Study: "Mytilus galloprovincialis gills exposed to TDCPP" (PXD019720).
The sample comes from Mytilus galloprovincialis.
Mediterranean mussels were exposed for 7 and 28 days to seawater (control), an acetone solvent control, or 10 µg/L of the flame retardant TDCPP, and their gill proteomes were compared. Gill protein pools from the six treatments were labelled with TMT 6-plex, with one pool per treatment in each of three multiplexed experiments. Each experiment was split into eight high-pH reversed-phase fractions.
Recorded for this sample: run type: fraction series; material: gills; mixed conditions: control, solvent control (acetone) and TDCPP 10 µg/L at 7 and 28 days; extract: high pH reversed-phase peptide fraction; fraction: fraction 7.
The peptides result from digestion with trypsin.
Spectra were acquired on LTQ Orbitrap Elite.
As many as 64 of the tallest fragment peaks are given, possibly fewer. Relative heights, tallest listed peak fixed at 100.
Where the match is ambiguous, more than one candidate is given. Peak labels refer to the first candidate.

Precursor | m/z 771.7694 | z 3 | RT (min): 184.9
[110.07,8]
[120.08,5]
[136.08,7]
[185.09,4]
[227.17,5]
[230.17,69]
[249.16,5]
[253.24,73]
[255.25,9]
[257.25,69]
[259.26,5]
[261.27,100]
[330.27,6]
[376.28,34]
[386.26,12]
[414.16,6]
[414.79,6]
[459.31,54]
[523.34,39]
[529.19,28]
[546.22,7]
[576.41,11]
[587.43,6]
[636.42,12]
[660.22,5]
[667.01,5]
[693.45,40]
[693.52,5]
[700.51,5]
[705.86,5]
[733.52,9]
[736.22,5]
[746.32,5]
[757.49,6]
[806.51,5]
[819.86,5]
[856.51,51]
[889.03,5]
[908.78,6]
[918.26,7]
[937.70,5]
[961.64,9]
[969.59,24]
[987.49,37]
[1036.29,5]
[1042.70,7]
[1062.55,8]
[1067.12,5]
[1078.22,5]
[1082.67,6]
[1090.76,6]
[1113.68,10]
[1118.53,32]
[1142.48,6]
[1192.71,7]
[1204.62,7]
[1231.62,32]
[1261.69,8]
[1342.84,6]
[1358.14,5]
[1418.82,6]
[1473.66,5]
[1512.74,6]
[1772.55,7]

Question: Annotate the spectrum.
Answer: intact tag at 230.17, b2 at 459.31, y5 at 856.51, y4 at 693.45, y2 at 523.34, b7 at 987.49, y1 at 376.28, b8 at 1118.53, b9 at 1231.62, internal-PSNDD at 529.19, y6 at 969.59, y3 at 636.42, imm. Y at 136.08, y7 at 1082.67, internal-PSND at 414.16, imm. F at 120.08, internal-PSNDDM at 660.22

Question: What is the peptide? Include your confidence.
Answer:
1) TK(+229.16)PSNDDMLIIYGLFK(+229.16), 0.99